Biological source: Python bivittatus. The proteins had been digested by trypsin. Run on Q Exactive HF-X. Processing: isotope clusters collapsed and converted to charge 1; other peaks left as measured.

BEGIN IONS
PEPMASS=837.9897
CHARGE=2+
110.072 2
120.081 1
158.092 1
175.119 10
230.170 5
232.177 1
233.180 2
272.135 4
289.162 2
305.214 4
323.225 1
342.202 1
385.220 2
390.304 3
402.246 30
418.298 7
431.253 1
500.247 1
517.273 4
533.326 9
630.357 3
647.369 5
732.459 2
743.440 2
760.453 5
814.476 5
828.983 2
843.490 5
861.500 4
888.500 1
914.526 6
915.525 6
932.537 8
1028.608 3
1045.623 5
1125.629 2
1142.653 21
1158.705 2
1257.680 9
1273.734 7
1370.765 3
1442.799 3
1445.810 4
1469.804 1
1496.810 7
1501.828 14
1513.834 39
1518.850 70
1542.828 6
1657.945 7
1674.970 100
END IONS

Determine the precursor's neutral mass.
Using (m/z − 1.00728) × 2, the mass is 1673.965 Da.

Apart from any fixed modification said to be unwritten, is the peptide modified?
Modified: yes (a TMTpro tag on the N-terminus).

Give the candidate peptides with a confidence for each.
[TMTpro]-LDNLTAILDINR
Confidence: high, 99%

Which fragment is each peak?
158.092,y1-NH3
175.119,y1
272.135,y2-NH3
289.162,y2
305.214,whole tag
342.202,internal ILD
385.220,y3-NH3
390.304,a1
402.246,y3
418.298,b1
500.247,y4-NH3
517.273,y4
533.326,b2
630.357,y5
647.369,b3
732.459,a4
743.440,y6
760.453,b4
814.476,y7
828.983,parent-H2O²⁺
843.490,b5-H2O
861.500,b5
914.526,b6-H2O
915.525,y8
932.537,b6
1028.608,y9
1045.623,b7
1125.629,y10-NH3
1142.653,y10
1158.705,b8
1257.680,y11
1273.734,b9
1674.970,parent

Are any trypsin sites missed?
No.

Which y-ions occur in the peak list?
y1, y2, y3, y4, y5, y6, y7, y8, y9, y10 and y11.